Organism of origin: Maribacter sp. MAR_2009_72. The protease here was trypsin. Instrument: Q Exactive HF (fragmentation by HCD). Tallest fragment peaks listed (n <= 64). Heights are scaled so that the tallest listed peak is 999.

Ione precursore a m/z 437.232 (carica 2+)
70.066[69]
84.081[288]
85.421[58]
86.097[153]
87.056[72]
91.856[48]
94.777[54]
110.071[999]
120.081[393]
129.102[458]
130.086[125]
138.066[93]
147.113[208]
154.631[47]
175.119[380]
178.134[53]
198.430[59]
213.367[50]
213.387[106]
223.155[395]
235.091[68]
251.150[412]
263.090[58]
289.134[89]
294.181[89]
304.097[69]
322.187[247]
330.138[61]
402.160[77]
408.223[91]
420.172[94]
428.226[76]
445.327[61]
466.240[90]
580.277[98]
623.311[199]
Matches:
- HLSQNFK (98%)
Monoisotopic mass: 872.4505 Da; Explained intensity: 70%; Bond coverage: 4 of 6; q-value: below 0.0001; Measured neutral mass: 872.449 Da; Residues whose order the peaks leave open: H1-L2, S3-Q4
Labelled peaks:
immonium K-NH3 84.08
immonium L/I 86.10
immonium N 87.06
immonium H 110.07
immonium F 120.08
y1-H2O 129.10
y1-NH3 130.09
y1 147.11
a2 223.16
b2 251.15
y2 294.18
internal SQN 330.14
y3 408.22
prec-H2O++ 428.23
b4 466.24
b5 580.28
y5 623.31